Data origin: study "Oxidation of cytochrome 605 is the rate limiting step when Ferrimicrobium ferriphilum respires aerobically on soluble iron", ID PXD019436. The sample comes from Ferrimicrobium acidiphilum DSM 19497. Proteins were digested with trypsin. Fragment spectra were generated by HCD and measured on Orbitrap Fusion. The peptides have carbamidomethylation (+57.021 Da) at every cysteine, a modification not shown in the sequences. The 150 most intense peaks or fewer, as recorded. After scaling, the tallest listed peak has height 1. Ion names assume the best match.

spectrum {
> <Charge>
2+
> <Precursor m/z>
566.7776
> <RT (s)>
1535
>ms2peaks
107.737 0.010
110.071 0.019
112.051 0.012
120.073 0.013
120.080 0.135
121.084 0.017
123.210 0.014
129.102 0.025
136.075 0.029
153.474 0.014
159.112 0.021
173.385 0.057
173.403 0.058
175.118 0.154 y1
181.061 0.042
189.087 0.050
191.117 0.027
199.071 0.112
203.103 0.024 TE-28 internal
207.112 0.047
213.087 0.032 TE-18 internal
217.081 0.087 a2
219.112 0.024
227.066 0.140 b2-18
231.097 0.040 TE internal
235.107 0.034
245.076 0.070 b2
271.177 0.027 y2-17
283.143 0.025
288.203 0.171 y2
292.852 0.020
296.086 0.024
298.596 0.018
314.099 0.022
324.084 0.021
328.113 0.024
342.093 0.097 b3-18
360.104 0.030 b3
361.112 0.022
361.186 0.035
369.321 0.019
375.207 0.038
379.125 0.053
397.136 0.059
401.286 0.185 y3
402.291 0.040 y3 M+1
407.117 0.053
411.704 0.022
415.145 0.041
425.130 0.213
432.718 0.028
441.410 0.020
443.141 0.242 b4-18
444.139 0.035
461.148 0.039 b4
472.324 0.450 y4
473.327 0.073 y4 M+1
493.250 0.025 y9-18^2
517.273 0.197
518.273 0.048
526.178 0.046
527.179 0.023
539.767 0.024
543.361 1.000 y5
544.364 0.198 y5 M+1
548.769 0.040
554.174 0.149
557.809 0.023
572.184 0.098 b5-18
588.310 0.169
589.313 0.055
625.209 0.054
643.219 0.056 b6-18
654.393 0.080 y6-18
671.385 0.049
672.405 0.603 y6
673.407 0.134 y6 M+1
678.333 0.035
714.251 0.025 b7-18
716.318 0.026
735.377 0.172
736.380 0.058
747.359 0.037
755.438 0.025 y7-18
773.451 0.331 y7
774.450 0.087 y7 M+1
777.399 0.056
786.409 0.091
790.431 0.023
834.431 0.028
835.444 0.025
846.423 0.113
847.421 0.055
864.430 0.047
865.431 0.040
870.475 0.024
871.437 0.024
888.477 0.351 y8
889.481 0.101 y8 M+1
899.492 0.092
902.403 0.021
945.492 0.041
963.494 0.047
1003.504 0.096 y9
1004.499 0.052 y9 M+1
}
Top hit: EDDTEAAILR, probability 99%
Precursor mass error: -0.1 ppm
Species: Ferrimicrobium acidiphilum
Order not shown by the fragments: none